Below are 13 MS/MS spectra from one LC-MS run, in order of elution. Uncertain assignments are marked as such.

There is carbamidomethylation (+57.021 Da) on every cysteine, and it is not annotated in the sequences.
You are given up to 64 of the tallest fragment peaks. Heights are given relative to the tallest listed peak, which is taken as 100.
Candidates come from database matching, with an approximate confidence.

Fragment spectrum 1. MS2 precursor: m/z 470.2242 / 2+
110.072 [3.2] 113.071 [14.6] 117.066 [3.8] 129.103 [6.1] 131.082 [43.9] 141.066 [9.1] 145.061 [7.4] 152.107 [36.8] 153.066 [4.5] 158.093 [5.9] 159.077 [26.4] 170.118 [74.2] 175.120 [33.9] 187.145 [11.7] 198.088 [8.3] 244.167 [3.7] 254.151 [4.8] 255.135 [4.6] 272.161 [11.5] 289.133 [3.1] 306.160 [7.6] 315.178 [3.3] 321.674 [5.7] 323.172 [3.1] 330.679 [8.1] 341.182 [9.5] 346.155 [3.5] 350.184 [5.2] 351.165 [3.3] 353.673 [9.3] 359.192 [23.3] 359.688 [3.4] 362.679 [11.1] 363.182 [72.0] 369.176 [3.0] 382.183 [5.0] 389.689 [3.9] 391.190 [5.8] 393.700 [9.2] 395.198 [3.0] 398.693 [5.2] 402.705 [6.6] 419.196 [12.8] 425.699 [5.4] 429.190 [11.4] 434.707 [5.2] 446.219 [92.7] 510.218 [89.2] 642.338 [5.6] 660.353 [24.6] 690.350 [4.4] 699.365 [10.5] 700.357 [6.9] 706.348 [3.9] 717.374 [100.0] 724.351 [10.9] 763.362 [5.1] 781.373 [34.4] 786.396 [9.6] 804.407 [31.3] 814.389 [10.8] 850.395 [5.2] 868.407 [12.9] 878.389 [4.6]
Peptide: ASGK(+86.04)M(+15.99)GMR [0.90]
Mass error: +2.6 ppm
Protein's organism: Mus musculus
Fragment annotation:
* 717.374 = y6-CH4SO
* 446.219 = y4-CH4SO
* 510.218 = y4
* 363.182 = y3
* 131.082 = a2
* 781.373 = y6
* 175.120 = y1
* 804.407 = y7-CH4SO
* 159.077 = b2
* 660.353 = y5-CH4SO
* 359.192 = y6-CH4SO++
* 868.407 = y7
* 419.196 = int. GK(+86.04)M(+15.99)
* 362.679 = y5++
* 724.351 = y5
* 141.066 = b2-H2O
* 198.088 = b3-H2O
* 330.679 = y5-CH4SO++
* 306.160 = y2
* 402.705 = y7-CH4SO++
* 158.093 = y1-NH3
* 391.190 = y6++
* 425.699 = y7-H2O++
* 434.707 = y7++
* 850.395 = y7-H2O
* 346.155 = y3-NH3
* 289.133 = b5++

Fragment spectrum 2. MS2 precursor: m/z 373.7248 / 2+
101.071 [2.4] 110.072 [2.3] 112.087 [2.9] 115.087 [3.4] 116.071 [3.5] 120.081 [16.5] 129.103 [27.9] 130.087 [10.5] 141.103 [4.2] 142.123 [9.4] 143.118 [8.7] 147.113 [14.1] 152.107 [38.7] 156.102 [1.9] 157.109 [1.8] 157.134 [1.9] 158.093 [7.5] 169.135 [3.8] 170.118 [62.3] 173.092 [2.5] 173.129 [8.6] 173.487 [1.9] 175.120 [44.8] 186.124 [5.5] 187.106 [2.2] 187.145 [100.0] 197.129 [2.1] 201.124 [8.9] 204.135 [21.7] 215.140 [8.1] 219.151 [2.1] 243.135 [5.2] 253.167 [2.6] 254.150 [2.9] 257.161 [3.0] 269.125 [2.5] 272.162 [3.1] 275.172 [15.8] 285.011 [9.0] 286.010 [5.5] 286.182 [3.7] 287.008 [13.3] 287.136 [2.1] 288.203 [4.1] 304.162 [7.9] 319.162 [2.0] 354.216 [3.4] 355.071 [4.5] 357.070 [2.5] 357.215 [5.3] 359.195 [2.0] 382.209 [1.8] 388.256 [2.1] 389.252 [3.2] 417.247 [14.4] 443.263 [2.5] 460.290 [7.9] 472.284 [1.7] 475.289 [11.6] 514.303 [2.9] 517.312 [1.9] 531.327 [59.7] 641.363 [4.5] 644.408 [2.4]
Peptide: GK(+86.04)SLAGK [0.35]
Fragment annotation:
* 129.103 = y1-H2O
* 204.135 = y2
* 275.172 = y3
* 147.113 = y1
* 475.289 = y5
* 130.087 = y1-NH3
* 186.124 = y2-H2O
* 272.162 = b2
* 257.161 = y3-H2O
* 254.150 = b2-H2O
* 187.106 = y2-NH3
* 388.256 = y4
* 359.195 = b3

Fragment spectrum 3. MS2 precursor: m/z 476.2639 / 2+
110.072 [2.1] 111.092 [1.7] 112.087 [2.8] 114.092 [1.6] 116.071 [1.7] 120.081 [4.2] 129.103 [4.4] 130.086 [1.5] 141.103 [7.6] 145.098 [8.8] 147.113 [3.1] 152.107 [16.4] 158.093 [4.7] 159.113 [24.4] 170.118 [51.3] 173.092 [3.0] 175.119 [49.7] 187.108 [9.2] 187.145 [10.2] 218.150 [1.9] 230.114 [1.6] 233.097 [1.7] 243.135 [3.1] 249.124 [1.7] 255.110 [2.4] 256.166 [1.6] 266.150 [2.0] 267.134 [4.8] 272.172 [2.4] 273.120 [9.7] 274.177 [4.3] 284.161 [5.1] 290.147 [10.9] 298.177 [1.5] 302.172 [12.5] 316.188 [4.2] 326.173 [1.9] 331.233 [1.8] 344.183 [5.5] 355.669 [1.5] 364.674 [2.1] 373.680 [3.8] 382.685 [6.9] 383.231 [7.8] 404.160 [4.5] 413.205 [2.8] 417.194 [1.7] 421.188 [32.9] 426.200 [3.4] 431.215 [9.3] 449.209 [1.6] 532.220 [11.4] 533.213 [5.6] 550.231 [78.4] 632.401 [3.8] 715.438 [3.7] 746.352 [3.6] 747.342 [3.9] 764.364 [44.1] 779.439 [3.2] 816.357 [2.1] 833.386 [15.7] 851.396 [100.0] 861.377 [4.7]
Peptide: TAM(+15.99)SK(+86.04)LAK [0.40]
Fragment annotation:
* 145.098 = a2
* 129.103 = y1-H2O
* 632.401 = y5
* 715.438 = y6-CH4SO
* 779.439 = y6
* 147.113 = y1
* 173.092 = b2
* 218.150 = y2
* 331.233 = y3
* 130.086 = y1-NH3

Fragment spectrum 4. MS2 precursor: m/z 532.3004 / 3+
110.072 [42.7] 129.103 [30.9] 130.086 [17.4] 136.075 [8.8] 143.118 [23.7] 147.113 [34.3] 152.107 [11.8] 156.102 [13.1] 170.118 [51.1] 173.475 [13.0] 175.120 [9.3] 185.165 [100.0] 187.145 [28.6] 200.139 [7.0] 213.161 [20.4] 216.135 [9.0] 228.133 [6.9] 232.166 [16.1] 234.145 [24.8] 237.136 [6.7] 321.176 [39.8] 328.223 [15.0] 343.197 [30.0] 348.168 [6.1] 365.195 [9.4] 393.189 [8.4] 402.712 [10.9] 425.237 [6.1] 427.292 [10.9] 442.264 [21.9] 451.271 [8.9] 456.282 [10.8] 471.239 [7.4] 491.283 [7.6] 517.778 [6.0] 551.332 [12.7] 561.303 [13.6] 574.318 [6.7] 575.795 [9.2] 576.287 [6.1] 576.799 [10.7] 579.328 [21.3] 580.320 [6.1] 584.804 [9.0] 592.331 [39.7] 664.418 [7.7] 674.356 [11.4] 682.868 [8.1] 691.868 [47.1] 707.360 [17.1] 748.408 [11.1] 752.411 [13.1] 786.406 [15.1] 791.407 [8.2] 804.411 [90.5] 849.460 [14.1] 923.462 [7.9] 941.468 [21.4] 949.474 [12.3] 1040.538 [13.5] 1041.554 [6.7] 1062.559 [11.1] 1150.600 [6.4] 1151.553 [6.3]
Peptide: VLK(+86.04)QVHPDTGISSK [0.90]
Mass error: +4.2 ppm
Fragment annotation:
* 185.165 = a2
* 804.411 = y8
* 691.868 = y12++
* 110.072 = immonium H
* 321.176 = y3
* 592.331 = y6
* 147.113 = y1
* 129.103 = y1-H2O
* 343.197 = int. K(+86.04)Q
* 234.145 = y2
* 442.264 = int. K(+86.04)QV
* 941.468 = y9
* 579.328 = int. K(+86.04)QVH
* 213.161 = b2
* 130.086 = y1-NH3
* 707.360 = y7
* 786.406 = y8-H2O
* 328.223 = int. LK(+86.04)
* 1040.538 = y10
* 748.408 = y13++
* 402.712 = y8++
* 427.292 = b3
* 456.282 = int. LK(+86.04)Q
* 365.195 = int. QVH
* 575.795 = y11-H2O++
* 584.804 = y11++
* 216.135 = y2-H2O
* 682.868 = y12-H2O++
* 923.462 = y9-H2O
* 491.283 = y5
* 471.239 = y9++
* 200.139 = int. QV-CO
* 228.133 = int. QV
* 237.136 = int. VH
* 574.318 = y6-H2O
* 576.287 = y11-NH3++

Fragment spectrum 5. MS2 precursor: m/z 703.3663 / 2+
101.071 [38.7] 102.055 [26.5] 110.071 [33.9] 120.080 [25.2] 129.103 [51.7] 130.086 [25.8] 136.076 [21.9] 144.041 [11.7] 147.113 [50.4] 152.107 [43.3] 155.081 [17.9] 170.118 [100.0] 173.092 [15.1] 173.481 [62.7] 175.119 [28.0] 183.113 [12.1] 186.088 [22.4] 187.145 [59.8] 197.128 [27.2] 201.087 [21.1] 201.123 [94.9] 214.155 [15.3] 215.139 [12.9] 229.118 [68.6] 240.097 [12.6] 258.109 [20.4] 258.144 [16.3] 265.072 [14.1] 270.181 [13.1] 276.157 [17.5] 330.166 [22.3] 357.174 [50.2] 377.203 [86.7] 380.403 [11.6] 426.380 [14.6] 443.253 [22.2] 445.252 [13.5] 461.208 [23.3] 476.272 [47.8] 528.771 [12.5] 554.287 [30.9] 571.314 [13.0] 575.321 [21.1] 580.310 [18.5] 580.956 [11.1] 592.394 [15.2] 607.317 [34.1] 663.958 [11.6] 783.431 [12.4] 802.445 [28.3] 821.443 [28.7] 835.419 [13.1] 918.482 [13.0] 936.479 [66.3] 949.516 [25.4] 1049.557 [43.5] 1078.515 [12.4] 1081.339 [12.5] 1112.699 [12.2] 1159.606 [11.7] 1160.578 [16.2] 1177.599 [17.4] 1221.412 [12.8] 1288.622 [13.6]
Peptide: VEQLDK(+86.04)MVTEK [0.90]
Mass error: +0.7 ppm
Protein's organism: Mus musculus
Fragment annotation:
* 201.123 = a2
* 377.203 = y3
* 229.118 = b2
* 936.479 = y7
* 129.103 = y1-H2O
* 147.113 = y1
* 357.174 = b3
* 476.272 = y4
* 1049.557 = y8
* 101.071 = immonium Q
* 607.317 = y5
* 821.443 = y6
* 102.055 = immonium E
* 130.086 = y1-NH3
* 461.208 = int. DK(+86.04)M
* 330.166 = int. VTE
* 443.253 = int. LDK(+86.04)
* 580.310 = y9-H2O++
* 276.157 = y2
* 1177.599 = y9
* 258.144 = y2-H2O
* 1160.578 = y9-NH3
* 1159.606 = y9-H2O

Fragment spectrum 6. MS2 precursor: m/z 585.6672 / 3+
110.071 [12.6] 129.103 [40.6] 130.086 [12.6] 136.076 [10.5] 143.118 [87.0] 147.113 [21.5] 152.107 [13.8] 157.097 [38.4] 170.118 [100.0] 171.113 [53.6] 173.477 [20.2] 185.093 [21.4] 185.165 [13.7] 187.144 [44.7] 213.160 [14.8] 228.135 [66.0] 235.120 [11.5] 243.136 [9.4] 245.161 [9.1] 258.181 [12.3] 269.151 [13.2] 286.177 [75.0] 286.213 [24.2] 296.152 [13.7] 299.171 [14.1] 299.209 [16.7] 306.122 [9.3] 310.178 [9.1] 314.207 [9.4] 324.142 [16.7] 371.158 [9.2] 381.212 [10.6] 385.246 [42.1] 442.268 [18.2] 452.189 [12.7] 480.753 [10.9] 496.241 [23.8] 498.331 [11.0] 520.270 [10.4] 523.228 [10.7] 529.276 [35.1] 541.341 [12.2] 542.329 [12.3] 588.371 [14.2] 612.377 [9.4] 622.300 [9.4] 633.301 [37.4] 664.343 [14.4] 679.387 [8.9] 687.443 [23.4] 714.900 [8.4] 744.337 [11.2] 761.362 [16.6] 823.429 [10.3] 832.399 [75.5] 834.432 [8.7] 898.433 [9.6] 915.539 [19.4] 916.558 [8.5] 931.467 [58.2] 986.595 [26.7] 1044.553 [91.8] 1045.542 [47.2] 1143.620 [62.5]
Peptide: VAGVAK(+86.04)VLVAQHDAYK [0.90]
Mass error: +4.0 ppm
Protein's organism: Mus musculus
Fragment annotation:
* 1044.553 = y9
* 143.118 = a2
* 832.399 = y7
* 286.177 = int. AK(+86.04)
* 228.135 = b3
* 1143.620 = y10
* 931.467 = y8
* 171.113 = b2
* 385.246 = int. VAK(+86.04)
* 129.103 = y1-H2O
* 157.097 = int. GV
* 633.301 = y5
* 286.213 = int. K(+86.04)V-CO
* 496.241 = y4
* 147.113 = y1
* 442.268 = int. GVAK(+86.04)
* 761.362 = y6
* 213.160 = int. VL
* 299.171 = int. VAQ
* 185.165 = int. VL-CO
* 452.189 = int. AQHD
* 130.086 = y1-NH3
* 110.071 = immonium H
* 258.181 = int. AK(+86.04)-CO
* 744.337 = y6-NH3
* 498.331 = int. AK(+86.04)VL
* 381.212 = y3
* 136.076 = immonium Y
* 314.207 = int. K(+86.04)V
* 612.377 = b6
* 310.178 = y2
* 679.387 = y11++
* 714.900 = y12++

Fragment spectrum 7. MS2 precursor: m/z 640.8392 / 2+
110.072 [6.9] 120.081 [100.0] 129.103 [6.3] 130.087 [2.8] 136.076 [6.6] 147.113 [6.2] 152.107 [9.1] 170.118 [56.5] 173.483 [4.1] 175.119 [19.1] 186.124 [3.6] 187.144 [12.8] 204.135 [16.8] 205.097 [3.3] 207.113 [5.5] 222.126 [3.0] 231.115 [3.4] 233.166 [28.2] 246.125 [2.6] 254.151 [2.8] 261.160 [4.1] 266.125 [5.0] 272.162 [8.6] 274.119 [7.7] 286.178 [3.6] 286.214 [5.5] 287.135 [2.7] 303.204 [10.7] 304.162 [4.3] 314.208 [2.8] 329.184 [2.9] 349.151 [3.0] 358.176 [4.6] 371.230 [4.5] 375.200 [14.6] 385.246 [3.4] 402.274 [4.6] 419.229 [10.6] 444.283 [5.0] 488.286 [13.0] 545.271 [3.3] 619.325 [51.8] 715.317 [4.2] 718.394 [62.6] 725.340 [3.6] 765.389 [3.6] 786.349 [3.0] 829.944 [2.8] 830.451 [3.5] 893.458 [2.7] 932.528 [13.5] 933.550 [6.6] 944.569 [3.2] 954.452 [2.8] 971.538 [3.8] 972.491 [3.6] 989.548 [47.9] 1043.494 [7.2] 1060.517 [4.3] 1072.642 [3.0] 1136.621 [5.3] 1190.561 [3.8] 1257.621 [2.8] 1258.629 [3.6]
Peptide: GSFGK(+86.04)VMLAER [0.90]
Mass error: +3.4 ppm
Protein's organism: Mus musculus
Fragment annotation:
* 120.081 = immonium F
* 718.394 = y6
* 619.325 = y5
* 989.548 = y8
* 175.119 = y1
* 375.200 = y3
* 932.528 = y7
* 488.286 = y4
* 419.229 = int. FGK(+86.04)
* 272.162 = int. GK(+86.04)
* 274.119 = b3-H2O
* 286.214 = int. K(+86.04)V-CO
* 1136.621 = y9
* 358.176 = y3-NH3
* 371.230 = int. GK(+86.04)V
* 304.162 = y2
* 971.538 = y8-H2O
* 231.115 = int. VM
* 205.097 = int. FG
* 545.271 = b5-H2O
* 349.151 = b4
* 314.208 = int. K(+86.04)V
* 287.135 = y2-NH3

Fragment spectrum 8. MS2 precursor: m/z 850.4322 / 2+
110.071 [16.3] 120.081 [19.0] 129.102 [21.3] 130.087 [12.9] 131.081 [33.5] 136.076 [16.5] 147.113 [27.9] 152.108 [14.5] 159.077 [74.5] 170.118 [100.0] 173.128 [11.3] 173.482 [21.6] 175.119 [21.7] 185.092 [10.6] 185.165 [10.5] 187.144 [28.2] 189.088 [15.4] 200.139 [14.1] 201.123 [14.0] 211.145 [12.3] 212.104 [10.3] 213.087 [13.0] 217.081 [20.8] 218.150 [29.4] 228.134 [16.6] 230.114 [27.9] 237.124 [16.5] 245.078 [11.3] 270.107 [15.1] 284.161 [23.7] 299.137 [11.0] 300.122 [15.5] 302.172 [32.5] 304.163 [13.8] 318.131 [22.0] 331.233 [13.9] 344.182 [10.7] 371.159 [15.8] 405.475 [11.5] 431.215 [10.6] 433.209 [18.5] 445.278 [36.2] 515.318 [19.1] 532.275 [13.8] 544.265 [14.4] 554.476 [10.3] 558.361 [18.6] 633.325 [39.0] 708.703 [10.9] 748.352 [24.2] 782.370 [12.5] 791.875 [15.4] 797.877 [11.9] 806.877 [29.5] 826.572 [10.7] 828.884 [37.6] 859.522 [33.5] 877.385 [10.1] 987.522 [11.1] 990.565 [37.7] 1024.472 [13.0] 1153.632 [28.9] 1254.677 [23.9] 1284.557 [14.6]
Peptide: SAASETYMSK(+86.04)INIAK [0.90]
Mass error: +0.0 ppm
Protein's organism: Mus musculus
Fragment annotation:
* 159.077 = b2
* 990.565 = y8
* 445.278 = y4
* 131.081 = a2
* 859.522 = y7
* 218.150 = y2
* 1153.632 = y9
* 147.113 = y1
* 230.114 = b3
* 1254.677 = y10
* 318.131 = int. SET
* 129.102 = y1-H2O
* 558.361 = y5
* 433.209 = int. MSK(+86.04)
* 136.076 = immonium Y
* 300.122 = int. SET-H2O
* 200.139 = y2-H2O
* 201.123 = y2-NH3
* 331.233 = y3
* 130.087 = y1-NH3
* 299.137 = b4-H2O
* 212.104 = b3-H2O

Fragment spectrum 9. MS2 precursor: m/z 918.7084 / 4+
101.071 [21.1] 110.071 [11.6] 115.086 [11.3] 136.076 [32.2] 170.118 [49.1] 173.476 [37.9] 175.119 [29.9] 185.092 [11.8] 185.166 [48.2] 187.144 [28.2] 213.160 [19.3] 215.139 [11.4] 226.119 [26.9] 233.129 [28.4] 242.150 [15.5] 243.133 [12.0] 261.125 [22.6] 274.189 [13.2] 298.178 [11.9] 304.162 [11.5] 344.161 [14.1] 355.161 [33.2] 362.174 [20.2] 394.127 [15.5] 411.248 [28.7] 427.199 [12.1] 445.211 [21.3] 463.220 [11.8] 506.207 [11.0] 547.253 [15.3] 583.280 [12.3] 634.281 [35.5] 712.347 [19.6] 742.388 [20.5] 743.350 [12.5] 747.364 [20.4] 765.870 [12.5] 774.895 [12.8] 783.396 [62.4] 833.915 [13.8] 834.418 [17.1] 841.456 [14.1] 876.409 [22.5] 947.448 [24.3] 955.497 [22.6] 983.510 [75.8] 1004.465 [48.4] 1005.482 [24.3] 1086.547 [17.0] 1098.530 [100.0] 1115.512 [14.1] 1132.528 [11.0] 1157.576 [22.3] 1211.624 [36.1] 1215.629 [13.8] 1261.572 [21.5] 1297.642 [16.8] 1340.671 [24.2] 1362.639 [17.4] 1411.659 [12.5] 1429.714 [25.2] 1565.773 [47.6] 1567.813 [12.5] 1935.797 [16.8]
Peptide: IVQTYHVNMAGTNPYTTITPQEIN(+0.98)GK(+86.04)WDHVR at M+1 [0.40]
Fragment annotation:
* 1098.530 = y8
* 983.510 = y7
* 783.396 = y12++
* 185.166 = a2
* 1565.773 = y12
* 1211.624 = y9
* 355.161 = int. PQE
* 136.076 = immonium Y
* 175.119 = y1
* 411.248 = y3
* 233.129 = int. PY-CO
* 187.144 = int. TI-CO
* 226.119 = int. PQ
* 1429.714 = b13
* 1340.671 = y10
* 955.497 = b8
* 261.125 = int. PY
* 1157.576 = b10
* 101.071 = immonium Q
* 742.388 = b6
* 362.174 = int. PYT
* 712.347 = y5
* 213.160 = b2
* 834.418 = y13++ iso1
* 1086.547 = b9
* 1297.642 = b12-H2O
* 841.456 = b7
* 344.161 = int. PYT-H2O
* 833.915 = y13++
* 274.189 = y2
* 1411.659 = b13-H2O
* 243.133 = int. EI
* 463.220 = int. PYTT
* 110.071 = immonium H
* 215.139 = int. TI

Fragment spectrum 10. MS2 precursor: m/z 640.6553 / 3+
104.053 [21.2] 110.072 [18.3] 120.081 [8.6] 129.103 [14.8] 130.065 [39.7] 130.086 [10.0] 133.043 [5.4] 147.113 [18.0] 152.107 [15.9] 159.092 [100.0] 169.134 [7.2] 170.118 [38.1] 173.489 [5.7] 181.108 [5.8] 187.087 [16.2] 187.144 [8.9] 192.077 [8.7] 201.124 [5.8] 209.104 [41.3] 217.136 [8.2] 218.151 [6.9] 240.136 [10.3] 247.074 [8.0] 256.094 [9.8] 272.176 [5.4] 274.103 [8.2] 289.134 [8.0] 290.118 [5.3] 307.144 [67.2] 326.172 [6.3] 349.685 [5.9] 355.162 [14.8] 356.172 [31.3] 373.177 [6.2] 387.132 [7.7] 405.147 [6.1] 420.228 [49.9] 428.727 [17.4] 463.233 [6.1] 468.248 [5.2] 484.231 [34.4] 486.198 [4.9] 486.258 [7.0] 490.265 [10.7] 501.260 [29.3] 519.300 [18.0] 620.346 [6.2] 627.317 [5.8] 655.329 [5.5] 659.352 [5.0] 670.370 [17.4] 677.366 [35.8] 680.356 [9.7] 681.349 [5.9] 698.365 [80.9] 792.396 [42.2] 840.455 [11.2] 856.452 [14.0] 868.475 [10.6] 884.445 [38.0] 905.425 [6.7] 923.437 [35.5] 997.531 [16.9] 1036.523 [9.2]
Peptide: AHFQK(+86.04)WLMDGTVLCK [0.90]
Mass error: +0.4 ppm
Fragment annotation:
* 159.092 = immonium W
* 698.365 = b5
* 307.144 = y2
* 420.228 = y3
* 792.396 = y7
* 209.104 = b2
* 884.445 = b6
* 677.366 = y6
* 923.437 = y8
* 484.231 = b4
* 356.172 = b3
* 104.053 = immonium M
* 110.072 = immonium H
* 147.113 = y1
* 519.300 = y4
* 670.370 = a5
* 997.531 = b7
* 129.103 = y1-H2O
* 856.452 = a6
* 490.265 = b7-H2O++
* 130.086 = y1-NH3
* 256.094 = int. DGT-H2O
* 680.356 = b5-H2O
* 1036.523 = y9
* 120.081 = immonium F
* 274.103 = int. DGT
* 247.074 = int. MD
* 289.134 = y2-H2O
* 905.425 = y8-H2O
* 620.346 = y5
* 405.147 = int. MDGT
* 349.685 = b5++
* 201.124 = int. TV
* 181.108 = a2
* 133.043 = immonium C(cam)
* 290.118 = y2-NH3
* 659.352 = y6-H2O

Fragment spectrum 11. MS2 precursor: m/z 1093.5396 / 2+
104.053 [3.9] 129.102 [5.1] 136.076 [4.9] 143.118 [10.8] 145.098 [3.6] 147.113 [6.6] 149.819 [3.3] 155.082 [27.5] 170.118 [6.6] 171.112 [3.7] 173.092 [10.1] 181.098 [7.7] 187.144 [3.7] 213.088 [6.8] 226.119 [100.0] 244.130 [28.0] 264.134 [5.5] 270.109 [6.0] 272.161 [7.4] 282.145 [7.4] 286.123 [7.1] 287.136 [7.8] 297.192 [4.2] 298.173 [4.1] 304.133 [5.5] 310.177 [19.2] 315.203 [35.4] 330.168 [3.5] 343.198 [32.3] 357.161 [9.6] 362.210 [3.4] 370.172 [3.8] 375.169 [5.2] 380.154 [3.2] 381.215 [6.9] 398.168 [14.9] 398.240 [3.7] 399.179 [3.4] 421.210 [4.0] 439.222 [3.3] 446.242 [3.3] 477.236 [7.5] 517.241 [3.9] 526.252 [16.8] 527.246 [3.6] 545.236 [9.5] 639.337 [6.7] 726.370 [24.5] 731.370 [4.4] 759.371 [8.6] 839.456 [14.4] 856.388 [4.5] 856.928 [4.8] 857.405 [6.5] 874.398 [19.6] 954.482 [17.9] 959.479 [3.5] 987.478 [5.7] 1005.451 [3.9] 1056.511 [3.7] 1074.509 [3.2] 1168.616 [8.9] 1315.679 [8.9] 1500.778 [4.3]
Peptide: ATAVMPDGQFK(+86.04)DISLSEYK [0.90]
Mass error: +1.5 ppm
Protein's organism: Mus musculus
Fragment annotation:
* 226.119 = b3-H2O
* 315.203 = a4
* 343.198 = b4
* 244.130 = b3
* 155.082 = b2-H2O
* 726.370 = y6
* 310.177 = y2
* 954.482 = y8
* 526.252 = y4
* 398.168 = int. PDGQ
* 839.456 = y7
* 143.118 = int. AV-CO
* 173.092 = b2
* 545.236 = int. PDGQF
* 1168.616 = y9
* 1315.679 = y10
* 759.371 = int. PDGQFK(+86.04)
* 477.236 = int. FK(+86.04)D
* 272.161 = int. TAV
* 213.088 = int. PD
* 639.337 = y5
* 147.113 = y1
* 270.109 = int. PDG
* 129.102 = y1-H2O
* 136.076 = immonium Y
* 856.928 = y14++
* 1500.778 = y12
* 421.210 = y3-H2O
* 104.053 = immonium M
* 171.112 = int. AV
* 145.098 = a2
* 330.168 = int. K(+86.04)D
* 362.210 = int. FK(+86.04)
* 439.222 = y3

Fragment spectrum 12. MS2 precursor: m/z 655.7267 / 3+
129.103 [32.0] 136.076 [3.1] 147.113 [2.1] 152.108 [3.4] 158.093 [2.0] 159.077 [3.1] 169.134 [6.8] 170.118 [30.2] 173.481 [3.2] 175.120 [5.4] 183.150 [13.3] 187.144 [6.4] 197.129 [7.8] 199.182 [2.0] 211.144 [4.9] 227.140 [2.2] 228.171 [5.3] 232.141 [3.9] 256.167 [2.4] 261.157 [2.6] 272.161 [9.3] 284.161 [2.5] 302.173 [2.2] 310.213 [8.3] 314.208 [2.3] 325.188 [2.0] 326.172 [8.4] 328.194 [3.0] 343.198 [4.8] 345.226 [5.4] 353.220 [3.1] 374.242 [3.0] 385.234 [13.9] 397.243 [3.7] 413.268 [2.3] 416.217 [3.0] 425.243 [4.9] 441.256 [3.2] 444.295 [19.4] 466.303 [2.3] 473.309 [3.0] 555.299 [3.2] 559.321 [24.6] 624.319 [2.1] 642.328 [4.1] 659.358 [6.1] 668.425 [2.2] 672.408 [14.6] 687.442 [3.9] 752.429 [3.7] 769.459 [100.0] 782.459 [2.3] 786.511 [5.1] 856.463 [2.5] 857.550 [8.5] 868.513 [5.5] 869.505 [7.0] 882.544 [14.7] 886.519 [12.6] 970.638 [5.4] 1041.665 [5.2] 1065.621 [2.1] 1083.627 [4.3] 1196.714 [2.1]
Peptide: VKPVLMNSK(+86.04)LPLDVLGR [0.90]
Mass error: +4.6 ppm
Protein's organism: Mus musculus
Fragment annotation:
* 769.459 = y7
* 559.321 = y5
* 444.295 = y4
* 882.544 = y8
* 672.408 = y6
* 385.234 = y7++
* 326.172 = int. PLD
* 310.213 = int. PVL
* 197.129 = int. PV
* 169.134 = int. PV-CO
* 345.226 = y3
* 175.120 = y1
* 228.171 = b2
* 425.243 = int. PLDV
* 211.144 = b2-NH3
* 1083.627 = b9
* 642.328 = int. PVLMNS
* 232.141 = y2
* 752.429 = y7-NH3
* 555.299 = int. PVLMN
* 441.256 = int. PVLM
* 416.217 = int. NSK(+86.04)
* 284.161 = int. SK(+86.04)-H2O
* 782.459 = b7
* 668.425 = b6
* 302.173 = int. SK(+86.04)
* 1065.621 = b9-H2O
* 1196.714 = b10
* 158.093 = y1-NH3

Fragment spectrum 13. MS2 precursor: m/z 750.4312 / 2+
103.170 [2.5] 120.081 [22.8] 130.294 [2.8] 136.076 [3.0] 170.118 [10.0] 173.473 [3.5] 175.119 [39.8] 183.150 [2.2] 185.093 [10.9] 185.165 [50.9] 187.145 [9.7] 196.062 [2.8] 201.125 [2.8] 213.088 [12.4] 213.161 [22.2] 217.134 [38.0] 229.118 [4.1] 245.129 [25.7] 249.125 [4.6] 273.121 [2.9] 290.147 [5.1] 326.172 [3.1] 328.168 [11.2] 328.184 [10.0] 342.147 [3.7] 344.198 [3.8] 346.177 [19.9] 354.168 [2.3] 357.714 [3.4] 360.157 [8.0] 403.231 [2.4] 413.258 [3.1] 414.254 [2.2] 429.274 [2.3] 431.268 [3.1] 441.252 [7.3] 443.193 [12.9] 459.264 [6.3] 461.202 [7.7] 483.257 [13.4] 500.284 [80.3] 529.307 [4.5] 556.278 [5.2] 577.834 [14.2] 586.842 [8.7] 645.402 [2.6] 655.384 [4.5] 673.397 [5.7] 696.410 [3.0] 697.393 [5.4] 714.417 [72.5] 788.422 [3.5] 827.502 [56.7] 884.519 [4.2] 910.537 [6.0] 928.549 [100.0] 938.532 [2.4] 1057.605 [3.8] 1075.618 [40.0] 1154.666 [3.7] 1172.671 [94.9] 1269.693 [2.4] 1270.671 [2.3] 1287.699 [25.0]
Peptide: VLDPFTIK(+86.04)PLDR [0.90]
Mass error: +5.5 ppm
Protein's organism: Mus musculus
Fragment annotation:
* 928.549 = y7
* 1172.671 = y9
* 500.284 = y4
* 714.417 = y5
* 827.502 = y6
* 185.165 = a2
* 1075.618 = y8
* 175.119 = y1
* 217.134 = int. PF-CO
* 245.129 = int. PF
* 1287.699 = y10
* 120.081 = immonium F
* 213.161 = b2
* 346.177 = int. PFT
* 577.834 = y9-H2O++
* 483.257 = y4-NH3
* 213.088 = int. DP
* 328.168 = int. PFT-H2O
* 185.093 = int. DP-CO
* 328.184 = b3
* 586.842 = y9++
* 360.157 = int. DPF
* 461.202 = int. DPFT
* 459.264 = int. PFTI
* 910.537 = y7-H2O
* 673.397 = int. PFTIK(+86.04)
* 697.393 = y5-NH3
* 290.147 = y2
* 249.125 = int. FT
* 529.307 = y8-H2O++
* 229.118 = int. LD
* 1057.605 = y8-H2O
* 1154.666 = y9-H2O
* 326.172 = int. LDP
* 696.410 = y5-H2O
* 273.121 = y2-NH3
* 201.125 = int. LD-CO
* 1269.693 = y10-H2O
* 403.231 = y3
* 429.274 = int. TIK(+86.04)
* 1270.671 = y10-NH3
* 414.254 = y6++

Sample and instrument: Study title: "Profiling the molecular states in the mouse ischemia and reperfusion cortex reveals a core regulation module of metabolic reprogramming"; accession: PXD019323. The sample was prepared from Mus musculus. The digest was prepared with trypsin. Run on Q Exactive Plus, fragmented with HCD.